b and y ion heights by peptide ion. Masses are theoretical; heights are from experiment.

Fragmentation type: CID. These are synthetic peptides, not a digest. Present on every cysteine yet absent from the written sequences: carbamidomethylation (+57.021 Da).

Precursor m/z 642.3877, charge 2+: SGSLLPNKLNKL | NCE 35
232.093 3 (b3);
260.197 3 (y2);
345.177 9 (b4);
365.235 1 (y6^2);
374.240 3 (y3);
399.229 1 (b8^2);
413.761 5 (y7^2);
455.771 2 (b9^2);
458.261 19 (b5);
470.303 6 (y8^2);
487.324 3 (y4);
512.793 4 (b10^2);
526.845 6 (y9^2);
555.314 8 (b6);
570.361 7 (y10^2);
576.840 21 (b11^2);
598.872 12 (y11^2);
615.419 11 (y5);
729.462 2 (y6);
797.452 2 (b8);
826.515 100 (y7);
910.536 8 (b9);
939.599 13 (y8);
1024.579 16 (b10);
1052.683 2 (y9)

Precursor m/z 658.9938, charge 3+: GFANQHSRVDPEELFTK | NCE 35
205.097 2 (b2);
248.160 1 (y2);
276.134 2 (b3);
371.667 1 (b7^2);
395.229 2 (y3);
432.229 5 (y7^2);
449.718 7 (b8^2);
499.252 4 (b9^2);
508.313 4 (y4);
518.236 2 (b5);
539.277 4 (y9^2);
556.765 100 (b10^2);
605.292 1 (b11^2);
617.327 5 (y10^2);
637.356 5 (y5);
669.813 2 (b12^2);
729.373 11 (y12^2);
734.334 7 (b13^2);
742.327 2 (b7);
790.876 8 (b14^2);
793.402 7 (y13^2);
850.424 20 (y14^2);
863.451 64 (y7);
864.410 28 (b15^2);
885.942 32 (y15^2);
914.934 5 (b16^2);
978.478 4 (y8);
1077.546 1 (y9);
1112.523 3 (b10)

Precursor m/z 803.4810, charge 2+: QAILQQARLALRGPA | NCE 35
244.129 2 (y3);
313.187 3 (b3);
400.230 8 (y4);
426.271 3 (b4);
427.272 3 (y8^2);
455.267 2 (b8^2);
462.791 1 (y9^2);
513.314 8 (y5);
526.820 2 (y10^2);
547.327 3 (b10^2);
554.330 4 (b5);
584.352 2 (y6);
603.870 8 (b11^2);
647.391 6 (y12^2);
682.388 100 (b6);
697.436 3 (y7);
703.933 8 (y13^2);
710.431 25 (b13^2);
739.452 16 (y14^2);
753.425 10 (b7);
758.957 78 (b14^2);
853.537 5 (y8);
909.526 3 (b8);
1022.611 3 (b9);
1052.632 2 (y10);
1093.648 18 (b10);
1180.691 6 (y11);
1206.732 29 (b11);
1419.854 3 (b13)